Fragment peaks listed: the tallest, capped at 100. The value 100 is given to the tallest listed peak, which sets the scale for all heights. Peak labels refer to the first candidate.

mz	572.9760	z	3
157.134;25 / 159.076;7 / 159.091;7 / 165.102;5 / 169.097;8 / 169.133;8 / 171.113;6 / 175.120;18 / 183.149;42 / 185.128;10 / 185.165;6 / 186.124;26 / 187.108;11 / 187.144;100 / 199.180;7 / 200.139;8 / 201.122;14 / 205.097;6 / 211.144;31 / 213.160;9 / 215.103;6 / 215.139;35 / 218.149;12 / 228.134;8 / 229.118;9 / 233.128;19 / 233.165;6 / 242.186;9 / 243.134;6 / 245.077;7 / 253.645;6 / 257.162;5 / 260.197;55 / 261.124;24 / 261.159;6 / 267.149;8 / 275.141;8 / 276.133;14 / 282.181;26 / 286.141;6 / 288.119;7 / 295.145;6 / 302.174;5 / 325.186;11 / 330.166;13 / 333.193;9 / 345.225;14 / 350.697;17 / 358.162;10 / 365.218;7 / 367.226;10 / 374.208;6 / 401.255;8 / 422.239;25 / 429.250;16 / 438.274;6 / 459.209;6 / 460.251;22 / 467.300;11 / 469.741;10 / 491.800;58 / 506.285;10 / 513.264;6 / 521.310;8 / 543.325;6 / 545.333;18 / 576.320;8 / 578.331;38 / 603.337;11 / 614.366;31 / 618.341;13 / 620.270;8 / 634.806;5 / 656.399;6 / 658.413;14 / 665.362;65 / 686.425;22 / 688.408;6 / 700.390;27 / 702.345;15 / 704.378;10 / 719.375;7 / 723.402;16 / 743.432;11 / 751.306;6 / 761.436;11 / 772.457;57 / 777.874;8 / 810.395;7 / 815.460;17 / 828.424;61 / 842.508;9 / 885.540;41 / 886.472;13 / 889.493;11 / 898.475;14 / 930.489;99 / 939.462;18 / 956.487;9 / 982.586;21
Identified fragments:
| m/z | ion |
|---|---|
| 665.362 | y7 |
| 828.424 | y8 |
| 578.331 | y6 |
| 614.366 | b6 |
| 186.124 | b2 |
| 282.181 | internal PLA |
| 422.239 | y4 |
| 939.462 | y9-NH3 |
| 429.250 | internal PLAF |
| 276.133 | internal GFA |
| 201.122 | y2-NH3 |
| 218.149 | y2 |
| 889.493 | b8 |
| 761.436 | b7 |
| 467.300 | b5 |
| 743.432 | b7-H2O |
| 704.378 | internal PLAFFQ |
| 469.741 | y9-H2O++ |
| 956.487 | y9 |
| 521.310 | y5 |
| 200.139 | y2-H2O |
| 576.320 | internal PLAFF |
| 169.097 | b2-NH3 |
| 365.218 | y3 |
| 261.159 | y5++ |
Proposed peptide: GKPLAFFQYSGVGFAK [0.99]
Formula: C84H121N19O20 | Calculated mass: 1715.9035 Da | Precursor mass error: +1.5 ppm | Explained intensity: 28% | Bonds covered: 11 of 15 | Source protein: Uncharacterized protein aq_243 (aq_243, O66606) | Measured neutral mass: 1715.906 Da

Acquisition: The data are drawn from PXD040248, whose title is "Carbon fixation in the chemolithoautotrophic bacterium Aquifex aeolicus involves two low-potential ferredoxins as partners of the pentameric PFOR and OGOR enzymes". Sample: Aquifex aeolicus. Sample conditions: strain: VF5; material: cells; medium: SME mineral medium with thiosulfate under H2/CO2; time: late exponential phase; extract: total protein extract (5% SDS), S-Trap digestion. The peptides come from proteins digested with trypsin. MS2 spectra: HCD, acquired on Q Exactive.